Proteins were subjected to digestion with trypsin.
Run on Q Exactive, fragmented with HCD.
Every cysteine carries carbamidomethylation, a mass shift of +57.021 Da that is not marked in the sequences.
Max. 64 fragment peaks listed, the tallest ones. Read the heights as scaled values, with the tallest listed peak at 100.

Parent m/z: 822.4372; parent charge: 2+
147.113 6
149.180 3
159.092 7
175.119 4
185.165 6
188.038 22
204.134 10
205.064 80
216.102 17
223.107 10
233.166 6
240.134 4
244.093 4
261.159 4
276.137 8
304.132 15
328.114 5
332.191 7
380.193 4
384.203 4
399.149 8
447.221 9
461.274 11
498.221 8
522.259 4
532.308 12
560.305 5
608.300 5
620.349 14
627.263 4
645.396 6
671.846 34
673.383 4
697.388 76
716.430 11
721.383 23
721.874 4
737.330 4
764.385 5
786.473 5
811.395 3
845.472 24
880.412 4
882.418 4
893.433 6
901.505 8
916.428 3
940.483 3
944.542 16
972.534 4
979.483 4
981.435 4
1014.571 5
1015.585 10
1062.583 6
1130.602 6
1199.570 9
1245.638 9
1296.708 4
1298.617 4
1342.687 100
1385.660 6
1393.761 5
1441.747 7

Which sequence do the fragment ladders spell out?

With a charge of 2+, the precursor at m/z 822.4372 amounts to 1642.860 Da as a neutral molecule.

y ions read from the C-terminal end; the starting point is water plus a proton (19.018):
y1 147.113: +128.095 = K
y2 204.134: +57.021 = G
y3 332.191: +128.057 = Q
y4 447.221: +115.030 = D
y5 560.305: +113.084 = L/I
y6 673.383: +113.078 = L/I
y7 786.473: +113.090 = L/I
y8 901.505: +115.032 = D
y9 1014.571: +113.066 = L/I
y 1296.708: +282.137 = an unresolved gap
y 1393.761: +97.053 = P
Gap between the last y ion and the whole peptide (MH+): 250.11 = a gap, perhaps S + Y

Partial sequence: [250.11]P[282.137]LDLLLDQGK. L stands for leucine or isoleucine, which have the same mass.

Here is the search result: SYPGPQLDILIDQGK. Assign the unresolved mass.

250.11: SY, 250.095 by calculation
282.137: GPQ, 282.133 by calculation
Whole peptide: calculated 1642.857 Da, measured 1642.860.

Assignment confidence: firm, 99%
Peak labels:
mz,ion
147.113,y1
204.134,y2
223.107,a2
332.191,y3
380.193,PGPQ internal
447.221,y4
560.305,y5
608.300,PGPQLD internal
620.349,y11++
673.383,y6
697.388,y13++
786.473,y7
901.505,y8
1014.571,y9
1296.708,y12
1393.761,y13
Probably mixed in: GM[+15.9949]VPDDAVEALAGSLGK [z=2] - b2 205.064, b3 304.132, y5 461.274, y6 532.308, y7 645.396, y8 716.430, y9 845.472, y10 944.542, y12 1130.602, y14 1342.687, y15 1441.747